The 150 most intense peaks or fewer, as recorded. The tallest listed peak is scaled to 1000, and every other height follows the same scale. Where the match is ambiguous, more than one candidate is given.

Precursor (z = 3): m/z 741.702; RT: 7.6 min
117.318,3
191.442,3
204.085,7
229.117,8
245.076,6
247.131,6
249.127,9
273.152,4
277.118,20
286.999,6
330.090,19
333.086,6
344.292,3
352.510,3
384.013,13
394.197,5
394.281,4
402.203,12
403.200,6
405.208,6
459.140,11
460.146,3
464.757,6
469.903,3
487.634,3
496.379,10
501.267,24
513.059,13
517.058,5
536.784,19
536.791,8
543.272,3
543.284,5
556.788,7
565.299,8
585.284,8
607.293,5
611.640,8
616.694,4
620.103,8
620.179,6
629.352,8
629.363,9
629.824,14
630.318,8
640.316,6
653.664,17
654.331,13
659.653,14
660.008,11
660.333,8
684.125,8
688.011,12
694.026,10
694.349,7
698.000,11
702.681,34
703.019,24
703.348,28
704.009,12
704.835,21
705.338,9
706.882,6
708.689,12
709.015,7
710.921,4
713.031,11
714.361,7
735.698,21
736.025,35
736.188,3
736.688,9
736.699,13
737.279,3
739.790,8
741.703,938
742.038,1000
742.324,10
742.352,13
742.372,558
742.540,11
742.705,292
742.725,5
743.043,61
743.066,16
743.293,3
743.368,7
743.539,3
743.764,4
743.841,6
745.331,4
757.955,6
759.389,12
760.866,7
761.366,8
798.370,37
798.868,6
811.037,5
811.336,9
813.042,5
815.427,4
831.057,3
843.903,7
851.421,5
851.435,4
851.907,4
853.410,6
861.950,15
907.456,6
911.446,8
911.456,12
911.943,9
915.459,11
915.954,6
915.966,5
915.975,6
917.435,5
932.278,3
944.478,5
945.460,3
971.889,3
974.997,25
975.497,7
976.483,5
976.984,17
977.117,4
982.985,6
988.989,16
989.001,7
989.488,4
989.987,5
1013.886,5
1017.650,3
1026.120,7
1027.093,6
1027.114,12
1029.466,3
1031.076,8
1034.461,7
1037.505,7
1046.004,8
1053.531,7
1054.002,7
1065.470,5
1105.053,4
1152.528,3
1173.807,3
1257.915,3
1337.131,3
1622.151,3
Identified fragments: y2 +EV (247.131), y3 +F (394.197), y7 (851.421), y11^2+ (640.316), y12^2+ +E (704.835), y16^2+ (911.456), b3 +SGK (273.152), b4 +E (402.203), b5 +V (501.267), b6 +K (629.363), b8 +GE (815.427), b9 +E (944.478), b10^2+ +K (536.784), b11^2+ +G (565.299), b12^2+ +E (629.824), b17^2+ (915.459), b18^2+ +F (988.989), y2-H2O (229.117), y15-NH3^2+ (853.410), b11-NH3^2+ (556.788), precursor-H2O^3+ (735.698), precursor-NH3^3+ (736.025), precursor^3+ (741.703), y12^2+ 13C (705.338), precursor^3+ 13C (742.038), precursor^3+ 13C2 (742.372), precursor^3+ 13C3 (742.705), b17^2+ 13C (915.954), b17^2+ 13C (915.966), b18^2+ 13C (989.488), b18^2+ 13C2 (989.987)
Possible peptides:
1) SGKEVKGEEKGENQNSKFEV (very high)
Modified residues: none
Intensity explained: 75%
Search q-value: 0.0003
Protein: Secretogranin-1 (Chgb, P16014)
Residues: 64-83

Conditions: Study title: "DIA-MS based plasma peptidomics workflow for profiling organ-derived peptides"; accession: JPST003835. The material is from Mus musculus. Conditions of this sample: material: hippocampus; extract: endogenous peptide extract. The workflow contained no protease digestion step. The peptides were measured on timsTOF HT.